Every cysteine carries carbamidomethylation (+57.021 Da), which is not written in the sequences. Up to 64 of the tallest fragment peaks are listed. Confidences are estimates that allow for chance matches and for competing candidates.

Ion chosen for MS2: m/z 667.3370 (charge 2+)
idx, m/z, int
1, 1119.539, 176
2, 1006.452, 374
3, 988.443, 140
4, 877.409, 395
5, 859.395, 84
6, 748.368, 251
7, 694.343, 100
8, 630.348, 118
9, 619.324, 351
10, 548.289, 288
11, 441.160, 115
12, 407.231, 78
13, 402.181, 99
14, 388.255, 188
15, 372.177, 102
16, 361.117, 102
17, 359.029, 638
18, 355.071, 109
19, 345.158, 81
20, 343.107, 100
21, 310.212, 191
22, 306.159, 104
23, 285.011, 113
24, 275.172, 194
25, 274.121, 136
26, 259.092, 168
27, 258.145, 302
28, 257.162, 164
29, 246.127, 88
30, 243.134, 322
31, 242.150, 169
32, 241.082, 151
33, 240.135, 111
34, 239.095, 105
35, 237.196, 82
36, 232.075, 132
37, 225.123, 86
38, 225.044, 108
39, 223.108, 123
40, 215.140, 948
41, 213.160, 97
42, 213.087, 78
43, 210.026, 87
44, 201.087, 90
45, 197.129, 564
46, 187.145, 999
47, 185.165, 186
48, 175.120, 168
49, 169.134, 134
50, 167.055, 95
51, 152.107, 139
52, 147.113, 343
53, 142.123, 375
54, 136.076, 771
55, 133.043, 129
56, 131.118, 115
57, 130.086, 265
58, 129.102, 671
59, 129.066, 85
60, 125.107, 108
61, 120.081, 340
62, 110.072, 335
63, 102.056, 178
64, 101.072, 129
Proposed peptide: LTLEEEACLQK
Reliability: 99%
Calculated monoisotopic mass: 1332.6595 Da; Precursor mass error: -0.1 ppm; Matched intensity: 65%; Backbone bonds with an ion: 9 of 10; Precursor neutral mass: 1332.659 Da
Marked peaks: y(1) +K 147.11 | y(2) +Q 275.17 | y(3) +L 388.26 | y(4) +C 548.29 | y(5) +A 619.32 | y(6) +E 748.37 | y(7) +E 877.41 | y(8) +E 1006.45 | y(9) +L 1119.54 | b(2) +LT 215.14 | y(1)-18 129.10 | y(1)-17 130.09 | y(2)-18 257.16 | y(2)-17 258.15 | y(7)-18 859.40 | y(8)-18 988.44 | b(2)-18 197.13 | b(3)-18 310.21 | a(2) 187.15 | internal-EA 201.09 | internal-LE-18 225.12 | internal-AC 232.08 | internal-EE-18 241.08 | internal-LQ 242.15 | internal-LE 243.13 | internal-CL-28 246.13 | internal-EE 259.09 | internal-CL 274.12 | internal-EAC-18 343.11 | internal-ACL 345.16 | internal-EAC 361.12 | internal-LEE 372.18 | internal-CLQ 402.18 | immonium Q 101.07 | immonium E 102.06 | immonium C(cam) 133.04

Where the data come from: Material from Homo sapiens was analysed. Recorded for this sample: material: ejaculated spermatozoa. Protein digestion was performed with trypsin. Dissociation method: HCD.